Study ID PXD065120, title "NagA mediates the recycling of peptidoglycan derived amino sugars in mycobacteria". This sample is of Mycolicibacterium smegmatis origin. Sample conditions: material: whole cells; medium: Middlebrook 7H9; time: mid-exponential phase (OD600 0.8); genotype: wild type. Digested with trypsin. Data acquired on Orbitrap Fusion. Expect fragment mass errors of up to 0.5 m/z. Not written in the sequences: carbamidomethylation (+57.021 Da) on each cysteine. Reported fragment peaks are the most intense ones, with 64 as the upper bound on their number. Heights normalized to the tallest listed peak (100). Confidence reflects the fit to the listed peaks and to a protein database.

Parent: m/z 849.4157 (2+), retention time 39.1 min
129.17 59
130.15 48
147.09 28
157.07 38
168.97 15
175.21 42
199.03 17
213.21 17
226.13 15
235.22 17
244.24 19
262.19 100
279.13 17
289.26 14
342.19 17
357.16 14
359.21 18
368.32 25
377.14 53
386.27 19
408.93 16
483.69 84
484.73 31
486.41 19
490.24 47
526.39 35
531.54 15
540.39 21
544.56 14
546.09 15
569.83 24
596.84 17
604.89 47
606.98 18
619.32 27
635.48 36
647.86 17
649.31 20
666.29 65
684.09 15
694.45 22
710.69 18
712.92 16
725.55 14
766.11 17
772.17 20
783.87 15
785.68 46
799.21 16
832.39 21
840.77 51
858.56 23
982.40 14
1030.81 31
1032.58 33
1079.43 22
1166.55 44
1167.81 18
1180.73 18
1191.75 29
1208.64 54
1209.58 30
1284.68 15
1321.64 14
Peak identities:
147.09,y1
262.19,y2
377.14,y3
490.24,y4
619.32,y5
1032.58,y8
666.29,b6
483.69,b8^2
1079.43,b9
540.39,b9^2
1208.64,b10
604.89,b10^2
1321.64,b11
359.21,y3-18
649.31,b6-17
129.17,a1 or y1-18
840.77,p-18^2
1209.58,b10 13C
Proposed peptide: RHVGTDWNIEIDDK
Conf.: confident
PTMs: none | Formula: C73H112N22O25 | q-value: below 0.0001 | Neutral mass: 1696.817 Da | Order not fixed by the main ion series: R1-D6, W7-N8